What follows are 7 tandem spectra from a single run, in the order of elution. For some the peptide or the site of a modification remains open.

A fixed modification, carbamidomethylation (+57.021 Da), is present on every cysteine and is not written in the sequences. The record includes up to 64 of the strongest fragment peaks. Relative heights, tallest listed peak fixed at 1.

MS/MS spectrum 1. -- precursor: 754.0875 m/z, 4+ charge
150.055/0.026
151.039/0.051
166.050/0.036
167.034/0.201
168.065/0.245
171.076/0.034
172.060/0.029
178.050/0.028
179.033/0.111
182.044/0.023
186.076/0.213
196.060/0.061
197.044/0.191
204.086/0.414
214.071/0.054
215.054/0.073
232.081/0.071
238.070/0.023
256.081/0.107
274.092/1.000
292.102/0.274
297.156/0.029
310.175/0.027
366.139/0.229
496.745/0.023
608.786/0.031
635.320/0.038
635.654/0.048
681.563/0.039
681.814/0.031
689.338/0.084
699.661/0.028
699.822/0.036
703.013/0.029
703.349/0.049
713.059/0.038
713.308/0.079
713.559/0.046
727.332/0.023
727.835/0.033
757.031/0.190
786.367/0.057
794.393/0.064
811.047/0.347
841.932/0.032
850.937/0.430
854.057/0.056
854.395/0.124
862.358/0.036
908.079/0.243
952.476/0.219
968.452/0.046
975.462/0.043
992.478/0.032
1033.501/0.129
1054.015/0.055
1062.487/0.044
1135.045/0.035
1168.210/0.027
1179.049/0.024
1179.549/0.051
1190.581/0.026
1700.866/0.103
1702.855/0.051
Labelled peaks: -
Match: no peptide assigned

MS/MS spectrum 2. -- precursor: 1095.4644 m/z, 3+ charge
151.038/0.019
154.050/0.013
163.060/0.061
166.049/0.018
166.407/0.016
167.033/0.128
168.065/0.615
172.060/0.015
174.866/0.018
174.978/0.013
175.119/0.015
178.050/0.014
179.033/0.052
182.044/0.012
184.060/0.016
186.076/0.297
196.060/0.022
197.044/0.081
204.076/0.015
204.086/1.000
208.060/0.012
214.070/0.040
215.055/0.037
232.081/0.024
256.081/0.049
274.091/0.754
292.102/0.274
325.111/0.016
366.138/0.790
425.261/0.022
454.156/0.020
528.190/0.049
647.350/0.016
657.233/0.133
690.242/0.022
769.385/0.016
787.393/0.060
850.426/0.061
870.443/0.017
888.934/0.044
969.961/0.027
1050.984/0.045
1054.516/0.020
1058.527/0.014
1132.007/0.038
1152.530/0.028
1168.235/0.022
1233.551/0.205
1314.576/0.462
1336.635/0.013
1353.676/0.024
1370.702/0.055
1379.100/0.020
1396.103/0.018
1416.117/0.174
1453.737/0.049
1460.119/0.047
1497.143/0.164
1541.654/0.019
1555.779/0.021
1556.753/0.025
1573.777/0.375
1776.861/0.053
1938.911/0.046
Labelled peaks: 175.119 (y1); 425.261 (y3); 769.385 (y7); 870.443 (y8); 1058.527 (y10); 168.065 (HexNAc-2H2O oxonium); 186.076 (HexNAc-H2O oxonium); 204.086 (HexNAc oxonium); 274.091 (NeuAc-H2O oxonium); 292.102 (NeuAc oxonium); 366.138 (HexHexNAc oxonium); 528.190 (Hex2HexNAc oxonium); 657.233 (HexHexNAcNeuAc oxonium); 787.393 (Y1 2+); 888.934 (Y2 2+); 969.961 (Y3 2+); 1050.984 (Y4 2+); 1132.007 (Y5 2+); 1370.702 (Y0); 1573.777 (Y1); 1776.861 (Y2); 1938.911 (Y3)
Match: VVN(HexNAc4Hex5NeuAc1)STTGTGEHLR
How sure: strong
Mods: an N-glycan of composition HexNAc4Hex5NeuAc1 on N3

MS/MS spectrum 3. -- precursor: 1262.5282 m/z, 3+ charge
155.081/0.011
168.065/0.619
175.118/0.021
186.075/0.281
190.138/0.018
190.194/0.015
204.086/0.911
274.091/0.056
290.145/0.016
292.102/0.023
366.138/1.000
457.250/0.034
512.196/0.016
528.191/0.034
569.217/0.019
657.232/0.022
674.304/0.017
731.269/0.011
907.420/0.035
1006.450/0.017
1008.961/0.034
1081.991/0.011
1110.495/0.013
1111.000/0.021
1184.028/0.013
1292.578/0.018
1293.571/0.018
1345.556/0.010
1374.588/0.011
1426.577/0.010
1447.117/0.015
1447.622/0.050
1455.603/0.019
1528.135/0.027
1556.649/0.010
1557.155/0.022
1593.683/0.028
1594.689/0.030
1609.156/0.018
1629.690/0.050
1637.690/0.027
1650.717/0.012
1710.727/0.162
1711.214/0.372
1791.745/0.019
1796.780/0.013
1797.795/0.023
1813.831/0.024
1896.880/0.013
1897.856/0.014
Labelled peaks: 175.118 (y1); 457.250 (y4); 674.304 (y6); 1006.450 (y9); 1292.578 (y12); 155.081 (b2); 168.065 (HexNAc-2H2O oxonium); 186.075 (HexNAc-H2O oxonium); 204.086 (HexNAc oxonium); 366.138 (HexHexNAc oxonium); 512.196 (HexHexNAcFuc oxonium); 528.191 (Hex2HexNAc oxonium); 907.420 (Y0 2+); 1008.961 (Y1 2+); 1081.991 (Y1+Fuc 2+); 1110.495 (Y2 2+); 1813.831 (Y0); 1111.000 (Y2 2+ isotope); 1293.571 (y12 isotope)
Match: GPPGVNGTQGFQGCPGQR, glycosylated (about 1972 Da of glycan, composition uncertain)
How sure: strong

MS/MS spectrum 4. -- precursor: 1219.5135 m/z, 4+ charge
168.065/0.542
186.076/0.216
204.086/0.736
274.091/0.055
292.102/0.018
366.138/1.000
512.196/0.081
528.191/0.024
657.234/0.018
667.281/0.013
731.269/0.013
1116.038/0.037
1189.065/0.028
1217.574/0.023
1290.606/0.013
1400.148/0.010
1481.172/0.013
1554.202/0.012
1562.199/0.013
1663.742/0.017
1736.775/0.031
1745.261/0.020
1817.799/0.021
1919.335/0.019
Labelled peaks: -
Match: no confident match

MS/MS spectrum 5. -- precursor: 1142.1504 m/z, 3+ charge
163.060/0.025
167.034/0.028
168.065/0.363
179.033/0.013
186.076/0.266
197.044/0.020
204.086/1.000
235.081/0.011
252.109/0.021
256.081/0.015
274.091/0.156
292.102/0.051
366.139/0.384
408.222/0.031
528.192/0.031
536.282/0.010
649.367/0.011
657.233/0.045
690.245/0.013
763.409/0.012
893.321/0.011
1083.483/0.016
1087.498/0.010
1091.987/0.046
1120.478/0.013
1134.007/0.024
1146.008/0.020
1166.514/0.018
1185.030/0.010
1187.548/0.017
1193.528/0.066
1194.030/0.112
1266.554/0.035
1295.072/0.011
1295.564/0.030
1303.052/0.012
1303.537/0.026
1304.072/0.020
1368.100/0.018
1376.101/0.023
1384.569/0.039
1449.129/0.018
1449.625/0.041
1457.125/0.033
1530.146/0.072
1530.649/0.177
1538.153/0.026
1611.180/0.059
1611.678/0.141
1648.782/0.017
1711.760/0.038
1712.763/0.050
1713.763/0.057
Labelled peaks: 408.222 (y4); 536.282 (y5); 649.367 (y6); 763.409 (y7); 1187.548 (y10); 252.109 (b2); 235.081 (b2-NH3); 168.065 (HexNAc-2H2O oxonium); 186.076 (HexNAc-H2O oxonium); 204.086 (HexNAc oxonium); 366.139 (HexHexNAc oxonium); 528.192 (Hex2HexNAc oxonium); 1091.987 (Y0 2+); 1193.528 (Y1 2+); 1266.554 (Y1+Fuc 2+); 1295.072 (Y2 2+); 1368.100 (Y2+Fuc 2+); 1376.101 (Y3 2+); 1457.125 (Y4 2+); 1538.153 (Y5 2+); 1194.030 (Y1 2+ isotope); 1295.564 (Y2 2+ isotope)
Match: NHTCNLQQTCYNLQGGFK with an N-glycan of about 1241 Da, composition not settled
How sure: strong

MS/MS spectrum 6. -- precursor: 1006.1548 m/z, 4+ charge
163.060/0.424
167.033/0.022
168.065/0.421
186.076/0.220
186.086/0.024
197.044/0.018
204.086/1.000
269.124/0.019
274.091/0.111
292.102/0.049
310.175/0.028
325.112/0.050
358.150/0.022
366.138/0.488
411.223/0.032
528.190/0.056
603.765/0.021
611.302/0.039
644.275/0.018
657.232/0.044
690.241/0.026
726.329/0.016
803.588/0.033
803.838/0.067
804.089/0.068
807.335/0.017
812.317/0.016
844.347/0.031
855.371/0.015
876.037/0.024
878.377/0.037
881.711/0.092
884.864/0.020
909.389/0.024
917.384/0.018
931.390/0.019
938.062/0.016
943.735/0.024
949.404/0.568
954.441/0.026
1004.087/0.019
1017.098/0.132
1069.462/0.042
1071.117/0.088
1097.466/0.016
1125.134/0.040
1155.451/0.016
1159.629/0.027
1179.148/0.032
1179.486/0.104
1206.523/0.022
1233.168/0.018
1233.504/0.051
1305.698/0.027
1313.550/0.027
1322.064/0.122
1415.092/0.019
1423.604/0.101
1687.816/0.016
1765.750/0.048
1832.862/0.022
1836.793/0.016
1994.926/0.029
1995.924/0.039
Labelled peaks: 310.175 (y2); 411.223 (y3); 611.302 (y5); 726.329 (y6); 855.371 (y7); 954.441 (y8); 1069.462 (y9); 1206.523 (y10); 603.765 (y10 2+); 1765.750 (y15); 1836.793 (y16); 1097.466 (y19 2+); 186.086 (b2); 644.275 (b6); 807.335 (b7); 878.377 (b8); 269.124 (b3-H2O); 168.065 (HexNAc-2H2O oxonium); 186.076 (HexNAc-H2O oxonium); 204.086 (HexNAc oxonium); 366.138 (HexHexNAc oxonium); 528.190 (Hex2HexNAc oxonium); 803.588 (Y3 4+); 881.711 (Y0 3+); 949.404 (Y1 3+); 1017.098 (Y2 3+); 1071.117 (Y3 3+); 1125.134 (Y4 3+); 1179.148 (Y5 3+); 1322.064 (Y0 2+); 1423.604 (Y1 2+); 358.150 (int(YGH)); 803.838 (Y3 4+ isotope); 804.089 (Y3 4+ 2nd isotope); 1179.486 (Y5 3+ isotope)
Match: NATYGHYAPGEEFHDVEDAETYK, glycosylated (about 1378 Da of glycan, composition uncertain)
How sure: strong

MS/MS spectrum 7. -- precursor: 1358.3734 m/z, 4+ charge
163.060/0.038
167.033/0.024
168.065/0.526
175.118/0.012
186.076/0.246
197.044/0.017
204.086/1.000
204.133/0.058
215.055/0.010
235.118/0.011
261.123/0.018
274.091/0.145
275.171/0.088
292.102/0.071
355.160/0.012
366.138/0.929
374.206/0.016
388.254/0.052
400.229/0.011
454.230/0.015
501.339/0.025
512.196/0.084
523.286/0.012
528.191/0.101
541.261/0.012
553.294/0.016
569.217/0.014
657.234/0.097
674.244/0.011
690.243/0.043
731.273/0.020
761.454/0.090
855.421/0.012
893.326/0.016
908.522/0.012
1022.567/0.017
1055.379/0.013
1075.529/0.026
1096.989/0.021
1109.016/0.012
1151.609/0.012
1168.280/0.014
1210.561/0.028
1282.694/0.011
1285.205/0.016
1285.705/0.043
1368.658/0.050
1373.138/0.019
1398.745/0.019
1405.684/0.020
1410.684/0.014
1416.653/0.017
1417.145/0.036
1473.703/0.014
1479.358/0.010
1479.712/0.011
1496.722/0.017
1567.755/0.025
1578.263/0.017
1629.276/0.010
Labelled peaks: -
Match: no confident match

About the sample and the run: Digestion enzyme: trypsin. The spectra were recorded with HCD fragmentation.